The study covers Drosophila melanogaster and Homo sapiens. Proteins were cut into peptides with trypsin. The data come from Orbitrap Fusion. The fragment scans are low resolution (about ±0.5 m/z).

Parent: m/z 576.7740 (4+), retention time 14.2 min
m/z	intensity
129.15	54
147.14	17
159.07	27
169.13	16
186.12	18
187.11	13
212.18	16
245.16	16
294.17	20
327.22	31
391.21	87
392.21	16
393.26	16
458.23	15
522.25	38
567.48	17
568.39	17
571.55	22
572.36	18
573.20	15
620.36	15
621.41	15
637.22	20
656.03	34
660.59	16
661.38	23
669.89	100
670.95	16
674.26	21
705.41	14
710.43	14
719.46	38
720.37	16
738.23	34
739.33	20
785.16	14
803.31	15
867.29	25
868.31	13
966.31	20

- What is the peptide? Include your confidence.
  ANTKDEEEKPPVVETDMPM(ox)K
Assignment confidence: high, 98%
Other possibilities: none in contention

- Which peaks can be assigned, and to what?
  147.14 → y1
294.17 → y2
391.21 → y3
522.25 → y4
637.22 → y5
738.23 → y6
867.29 → y7
966.31 → y8
186.12 → b2
620.36 → b11²⁺
669.89 → b12²⁺
719.46 → b13²⁺
129.15 → y1-H2O
621.41 → y11-H2O²⁺
710.43 → b13-H2O²⁺
392.21 → y3 iso1
739.33 → y6 iso1
868.31 → y7 iso1

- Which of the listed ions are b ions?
  b2, b11, b12 and b13.

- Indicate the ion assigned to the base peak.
  The peak at m/z 669.89 belongs to b12²⁺, i.e. the first 12 residues (ANTKDEEEKPPV), charge 2+.